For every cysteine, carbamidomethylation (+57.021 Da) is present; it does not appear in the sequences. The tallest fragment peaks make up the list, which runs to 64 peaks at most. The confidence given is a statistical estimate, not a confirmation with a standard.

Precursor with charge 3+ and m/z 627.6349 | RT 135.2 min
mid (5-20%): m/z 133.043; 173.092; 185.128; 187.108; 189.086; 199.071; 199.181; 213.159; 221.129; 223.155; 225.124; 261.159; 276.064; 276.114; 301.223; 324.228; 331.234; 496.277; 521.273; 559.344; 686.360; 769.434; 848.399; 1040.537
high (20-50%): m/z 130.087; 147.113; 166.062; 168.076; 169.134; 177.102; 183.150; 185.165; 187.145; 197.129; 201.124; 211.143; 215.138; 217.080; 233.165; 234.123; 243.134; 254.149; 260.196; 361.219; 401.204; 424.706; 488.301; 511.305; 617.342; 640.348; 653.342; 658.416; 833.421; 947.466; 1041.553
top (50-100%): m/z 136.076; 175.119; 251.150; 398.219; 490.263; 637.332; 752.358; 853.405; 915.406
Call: LHFIECDLTDFESVR (confidence 99%)
Modifications: only the fixed ones | Share of listed intensity explained: 55% | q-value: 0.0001 | Neutral mass: 1879.883 Da | Residues whose order the peaks leave open: L1-H2, C6-D7, S13-V14
Peaks accounted for:
175.119	y1
361.219	y3
490.263	y4
637.332	y5
752.358	y6
853.405	y7
251.150	b2
398.219	b3
511.305	b4
640.348	b5
915.406	b7
223.155	a2
187.108	SV internal
187.145	LT-CO internal
189.086	TD-CO internal
197.129	LT-H2O internal
199.071	TD-H2O internal
215.138	LT internal
217.080	TD internal
225.124	IE-H2O internal
233.165	FI-CO internal
243.134	IE internal
261.159	FI internal
276.064	CD internal
133.043	imm C(cam)

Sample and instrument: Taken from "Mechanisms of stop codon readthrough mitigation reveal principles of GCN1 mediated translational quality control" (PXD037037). Species listed for the study: Caenorhabditis elegans and Homo sapiens. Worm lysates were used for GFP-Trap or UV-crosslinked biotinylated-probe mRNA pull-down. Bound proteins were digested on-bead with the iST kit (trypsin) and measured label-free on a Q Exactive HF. Digest: trypsin. MS2 spectra: HCD, acquired on Q Exactive HF.